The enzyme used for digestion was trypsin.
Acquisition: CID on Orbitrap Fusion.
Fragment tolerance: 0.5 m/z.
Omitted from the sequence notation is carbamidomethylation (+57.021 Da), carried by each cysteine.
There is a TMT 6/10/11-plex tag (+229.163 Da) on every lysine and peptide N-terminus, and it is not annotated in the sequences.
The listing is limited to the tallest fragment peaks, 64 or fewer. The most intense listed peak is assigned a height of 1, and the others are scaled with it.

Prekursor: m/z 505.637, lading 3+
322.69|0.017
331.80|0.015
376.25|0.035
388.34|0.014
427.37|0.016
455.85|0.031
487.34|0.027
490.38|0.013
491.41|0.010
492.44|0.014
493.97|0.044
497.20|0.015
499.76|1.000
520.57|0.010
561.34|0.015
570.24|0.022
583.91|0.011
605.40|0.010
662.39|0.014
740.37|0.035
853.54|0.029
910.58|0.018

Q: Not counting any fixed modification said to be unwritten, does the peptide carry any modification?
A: None.

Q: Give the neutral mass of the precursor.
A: 1513.889 Da, where the mass equals 3 times (m/z − 1.00728).

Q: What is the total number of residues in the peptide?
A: Its length is 9 residues.

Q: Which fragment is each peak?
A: precursor-H2O+++ at 499.76, b(4) at 740.37, y(1) at 376.25, b(6)++ at 455.85, b(5) at 853.54, y(2)-NH3 at 487.34, b(8)++ at 570.24, y(4) at 662.39

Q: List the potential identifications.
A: TFYVIGTQK
Probability: 99%

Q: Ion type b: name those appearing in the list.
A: b4, b5, b6 and b8.

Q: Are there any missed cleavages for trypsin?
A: It has none.

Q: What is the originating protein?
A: FERM domain-containing protein 3 (FRMD3, A2A2Y4), residues 270 to 278.

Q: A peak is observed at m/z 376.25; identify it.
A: m/z 376.25 corresponds to y(1), i.e. the last residue (K), charge 1+.